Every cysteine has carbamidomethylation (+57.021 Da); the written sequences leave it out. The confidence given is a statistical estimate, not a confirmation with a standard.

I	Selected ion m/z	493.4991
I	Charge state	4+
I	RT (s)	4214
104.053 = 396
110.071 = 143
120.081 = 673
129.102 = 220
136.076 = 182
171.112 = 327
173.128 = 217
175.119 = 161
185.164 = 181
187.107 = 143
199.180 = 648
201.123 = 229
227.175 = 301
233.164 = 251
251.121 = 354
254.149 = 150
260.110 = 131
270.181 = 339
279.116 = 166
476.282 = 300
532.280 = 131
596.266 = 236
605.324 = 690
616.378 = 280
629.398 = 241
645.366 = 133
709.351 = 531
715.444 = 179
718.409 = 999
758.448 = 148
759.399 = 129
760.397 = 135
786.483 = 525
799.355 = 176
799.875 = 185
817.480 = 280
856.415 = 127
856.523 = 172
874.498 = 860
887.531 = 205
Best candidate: VAEPEGELSWLDLEEVR
P(correct): 85%
PTMs: none
Monoisotopic mass: 1969.9633 Da
Error: +2.0 ppm
Bonds covered: 5 of 16
Order not fixed by the main ion series: V1-A2, E3-L11, E14-V16
Assignments: 175.119: y1, 532.280: y4, 645.366: y5, 760.397: y6, 171.112: b2

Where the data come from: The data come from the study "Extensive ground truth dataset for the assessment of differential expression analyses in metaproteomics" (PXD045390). Digested with trypsin. Acquired on Orbitrap Exploris 480 with HCD.